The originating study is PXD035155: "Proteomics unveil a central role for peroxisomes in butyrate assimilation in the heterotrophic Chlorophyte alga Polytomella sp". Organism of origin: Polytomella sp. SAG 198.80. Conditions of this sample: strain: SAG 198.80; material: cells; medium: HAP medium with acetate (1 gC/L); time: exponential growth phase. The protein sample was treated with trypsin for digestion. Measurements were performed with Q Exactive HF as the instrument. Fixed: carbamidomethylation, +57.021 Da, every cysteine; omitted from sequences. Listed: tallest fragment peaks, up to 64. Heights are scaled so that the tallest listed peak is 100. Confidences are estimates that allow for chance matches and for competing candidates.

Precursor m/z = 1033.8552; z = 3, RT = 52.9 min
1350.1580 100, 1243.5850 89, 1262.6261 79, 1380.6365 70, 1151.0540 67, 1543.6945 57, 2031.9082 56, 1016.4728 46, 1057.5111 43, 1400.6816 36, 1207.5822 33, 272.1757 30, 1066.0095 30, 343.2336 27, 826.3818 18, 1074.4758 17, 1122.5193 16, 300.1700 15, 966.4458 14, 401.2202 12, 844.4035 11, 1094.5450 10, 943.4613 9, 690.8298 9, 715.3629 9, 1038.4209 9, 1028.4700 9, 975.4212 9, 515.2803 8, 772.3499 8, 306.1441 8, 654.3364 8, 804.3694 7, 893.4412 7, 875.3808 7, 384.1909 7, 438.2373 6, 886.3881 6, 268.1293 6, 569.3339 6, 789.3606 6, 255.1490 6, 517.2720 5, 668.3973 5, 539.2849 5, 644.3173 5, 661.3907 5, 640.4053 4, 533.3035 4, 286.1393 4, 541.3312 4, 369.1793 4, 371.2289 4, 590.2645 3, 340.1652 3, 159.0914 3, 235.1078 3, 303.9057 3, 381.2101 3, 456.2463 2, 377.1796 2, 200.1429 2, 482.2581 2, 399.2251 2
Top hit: WITPSTLGLVTSNSVYHWNVEAEGDPVK
ID confidence: 0.99
Other contenders: none
Elemental formula: C141H211N35O44 | Calculated mass: 3098.5349 Da | Error: +2.9 ppm | Share of listed intensity explained: 73% | Protein: Clathrin heavy chain (PPAR00522_LOCUS12783, A0A7S0V4E8) | Protein positions: 117-144 | Observed mass: 3098.544 Da | Order not shown by the fragments: W1-I2, P4-T6, G8-L9, T11-V15, G24-D25, P26-K28
Peak annotations: 159.0914 immonium W | 268.1293 int TPS-H2O | 272.1757 a(2) | 286.1393 int TPS | 300.1700 b(2) | 343.2336 y(3) | 371.2289 int GLVT | 401.2202 b(3) | 515.2803 y(5) | 644.3173 y(6) | 690.8298 y(12)++ | 715.3629 y(7) | 772.3499 y(13)++ | 826.3818 y(8)-H2O | 844.4035 y(8) | 943.4613 y(9) | 1016.4728 y(18)++ | 1057.5111 y(10) | 1066.0095 y(19)++ | 1151.0540 y(21)++ | 1207.5822 y(22)++ | 1243.5850 y(11) | 1350.1580 y(25)++ | 1380.6365 y(12) | 1400.6816 y(26)++ | 1543.6945 y(13) | 2031.9082 y(18)